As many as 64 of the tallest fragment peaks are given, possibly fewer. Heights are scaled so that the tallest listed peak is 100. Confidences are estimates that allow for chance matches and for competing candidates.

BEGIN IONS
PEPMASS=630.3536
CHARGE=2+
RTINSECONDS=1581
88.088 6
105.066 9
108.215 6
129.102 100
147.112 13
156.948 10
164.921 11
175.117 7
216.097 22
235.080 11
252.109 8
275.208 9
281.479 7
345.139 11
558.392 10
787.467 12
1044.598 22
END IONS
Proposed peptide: SQEKNDGLLKK 99%
PTMs: none | Formula: C53H94N16O19 | Precursor error: +3.6 ppm | Share of listed intensity explained: 73% | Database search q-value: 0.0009 | Order not fixed by the main ion series: S1-Q2, N5-D6, G7-L9
Annotation: 129.10 y1-H2O, 147.11 y1, 216.10 b2, 275.21 y2, 345.14 b3, 558.39 y5, 787.47 y7, 1044.60 y9

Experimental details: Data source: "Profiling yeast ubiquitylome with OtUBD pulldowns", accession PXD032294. Species: Saccharomyces cerevisiae. Recorded for this sample: material: whole cell lysate, affinity pulldown eluate; medium: YPD; time: mid-exponential phase. Protease for the digest: trypsin. The spectra were recorded on Q Exactive.